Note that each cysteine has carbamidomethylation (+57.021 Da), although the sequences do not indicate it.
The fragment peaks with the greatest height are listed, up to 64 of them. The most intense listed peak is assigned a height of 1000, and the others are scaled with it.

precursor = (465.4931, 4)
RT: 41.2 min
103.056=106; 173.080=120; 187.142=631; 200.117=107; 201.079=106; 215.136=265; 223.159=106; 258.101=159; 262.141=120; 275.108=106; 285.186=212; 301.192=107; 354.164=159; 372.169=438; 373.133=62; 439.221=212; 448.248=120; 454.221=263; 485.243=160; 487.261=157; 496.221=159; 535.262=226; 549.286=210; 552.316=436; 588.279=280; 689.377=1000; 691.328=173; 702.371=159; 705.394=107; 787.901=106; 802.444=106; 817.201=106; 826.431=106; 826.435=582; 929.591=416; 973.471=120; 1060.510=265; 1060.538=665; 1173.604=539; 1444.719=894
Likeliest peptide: TLAEGDVLSFHHITYR
Estimated confidence: 0.99
Mods: none
Chemical formula: C84H127N23O25
Theoretical neutral mass: 1857.9373 Da
Precursor mass error: +3.2 ppm
Explained intensity: 53%
Backbone bonds with an ion: 8 of 15
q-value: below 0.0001
Protein: Broad substrate specificity ATP-binding cassette transporter ABCG2 (Abcg2, Q7TMS5)
Position in protein: 30-45
Organism: Mus musculus
Identified fragments: 689.377 [y5] | 1444.719 [y12] | 1060.538 [y8] | 187.142 [a2] | 1173.604 [y9] | 372.169 [internal-SFH] | 552.316 [y4] | 215.136 [b2] | 454.221 [b5-H2O] | 487.261 [y7++] | 826.431 [y6] | 373.133 [internal-AEGD]

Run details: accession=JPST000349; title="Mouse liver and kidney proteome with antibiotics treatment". Sample: Mus musculus. The digestion used trypsin. Instrument of acquisition: TripleTOF 5600.